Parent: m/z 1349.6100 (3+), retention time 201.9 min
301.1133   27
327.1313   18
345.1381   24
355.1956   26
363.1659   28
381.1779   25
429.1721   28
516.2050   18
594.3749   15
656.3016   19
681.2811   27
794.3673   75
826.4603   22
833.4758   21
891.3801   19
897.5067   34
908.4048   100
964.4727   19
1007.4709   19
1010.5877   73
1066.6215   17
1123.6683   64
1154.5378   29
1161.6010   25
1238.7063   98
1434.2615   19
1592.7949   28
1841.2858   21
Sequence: TASIKPEVALLDTQDMENMSDDDGWEFVNLGDQQSF isolated at M+1
Certainty: 0.85
Mods: none
Formula: C173H261N43O65S2
Theoretical neutral mass: 4044.7881 Da
Bond coverage: 11 of 35
Species: Homo sapiens
Neutral mass: 4045.808 Da (M+1 peak)
Fragment assignments:
908.4048 → y8
1238.7063 → b12
794.3673 → y7
1010.5877 → b10
1123.6683 → b11
897.5067 → b9
1154.5378 → y10
429.1721 → int GDQQ
363.1659 → y3-H2O
301.1133 → int GDQ
681.2811 → y6
355.1956 → b4-H2O
381.1779 → y3
345.1381 → int DTQ
826.4603 → b8
1007.4709 → y9
891.3801 → y8-NH3
327.1313 → int DTQ-H2O

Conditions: Origin (species): Homo sapiens. Fragmentation type: HCD.